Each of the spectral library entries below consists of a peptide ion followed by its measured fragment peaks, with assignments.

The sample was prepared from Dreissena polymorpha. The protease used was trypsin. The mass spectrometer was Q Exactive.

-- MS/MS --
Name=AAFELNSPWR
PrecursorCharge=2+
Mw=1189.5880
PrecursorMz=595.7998
# m/z|rel. int.|Ion
84.045|750|immonium E-H2O
84.081|2182|
86.097|4011|immonium L/I
88.039|322|
101.071|512|
102.055|472|immonium E
110.072|1218|
115.087|1172|a2
120.081|9999|immonium F
129.102|3999|
130.065|790|
130.087|543|
133.043|329|
136.076|1144|
143.082|915|b2
143.118|388|
147.113|1004|
159.092|1371|immonium W
169.133|487|
170.060|440|
171.113|387|
175.119|1606|y1
183.149|325|
191.118|452|int. AF-CO
197.128|543|
201.122|379|
211.143|351|
213.368|516|
215.139|393|
219.112|466|int. AF
219.151|587|
245.128|677|
249.123|1505|int. FE-CO
277.118|1774|int. FE
290.149|765|b3
291.164|342|
342.128|470|
348.155|385|int. AFE
355.068|322|
357.070|576|
398.250|404|
419.193|384|b4
441.224|613|y3-NH3
458.252|1067|y3
524.261|377|
526.312|1128|
527.307|475|
545.284|1224|y4
549.304|923|
642.295|442|y5-NH3
645.381|854|
659.326|2739|y5
673.379|783|
738.359|1434|
755.378|402|y6-NH3
772.409|3835|y6
880.493|338|
883.439|417|y7-H2O
884.431|495|y7-NH3
887.462|447|
888.474|489|
901.452|2372|y7
1048.524|1218|y8
1049.515|399|
Confidence: near certain, 99%

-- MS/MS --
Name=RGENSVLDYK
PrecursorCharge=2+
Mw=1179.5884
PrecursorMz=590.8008
# m/z|rel. int.|Ion
84.045|650|immonium E-H2O
84.081|3894|immonium K-NH3
86.097|4011|immonium L/I
102.055|678|immonium E
104.053|874|
110.072|1445|
112.087|821|immonium R-NH3
115.087|690|
120.081|738|
127.087|813|
129.102|6611|y1-H2O
130.086|2614|y1-NH3
136.076|4460|immonium Y
147.113|4245|y1
158.092|565|
175.119|2697|
183.077|536|
229.119|539|int. LD
249.160|785|
292.165|540|y2-H2O
310.176|5478|y2
315.177|348|a3
425.202|650|y3
433.699|540|
457.215|291|b4
536.772|985|
537.982|1465|
538.317|1567|
538.650|966|
544.247|1234|b5
560.318|806|
560.654|603|
560.989|647|
569.321|550|
569.656|671|
569.992|926|
570.335|929|
570.671|798|
573.307|716|
574.996|3340|
575.330|5937|
575.664|3103|
581.806|644|
582.293|632|p-NH3++
584.012|301|
584.343|883|
584.676|721|
585.009|742|
615.319|884|a6
643.313|2209|b6
656.383|329|
728.402|968|a7
756.393|892|b7
761.440|634|
783.936|619|
784.440|894|
799.444|710|
839.456|586|
839.956|754|
854.397|920|b8-NH3
871.426|9999|b8
881.494|864|
906.441|1154|
1034.476|758|
Confidence: near certain, 99%

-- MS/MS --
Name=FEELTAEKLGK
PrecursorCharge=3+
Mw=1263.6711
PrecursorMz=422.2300
# m/z|rel. int.|Ion
102.055|879|immonium E
103.054|420|
105.066|786|
110.071|1011|
120.081|9999|immonium F
129.102|2946|y1-H2O
130.086|801|y1-NH3
131.082|564|
136.075|729|
141.101|430|
143.118|198|
145.097|494|int. TA-CO
147.113|1244|y1
159.077|621|
159.113|637|y3++
169.133|330|
173.092|466|int. TA
173.128|345|
175.119|1135|
185.091|332|
186.091|463|
186.123|746|y2-H2O
187.108|553|y2-NH3
191.117|437|
197.127|745|int. LT-H2O
199.180|466|
204.134|3310|y2
213.087|320|
213.283|627|
215.139|1404|int. LT
219.113|349|
228.098|313|
231.096|532|int. EE-CO
240.134|593|int. EK-H2O
241.082|355|int. EE-H2O
246.106|190|
249.123|1738|a2
258.144|428|int. EK
259.092|532|int. EE
274.187|368|
275.171|832|
277.118|721|b2
299.169|189|
317.218|702|y3
328.705|739|
373.723|179|y7++
387.205|330|
387.270|684|
395.198|323|
442.262|174|int. AEKL
445.312|451|y4
472.285|376|
500.354|1684|
543.313|509|
556.348|309|y5-H2O
559.357|815|
574.354|606|y5
599.419|551|
645.394|799|y6
656.405|938|
672.403|471|
686.454|762|
743.470|751|
746.438|1163|y7
Confidence: near certain, 99%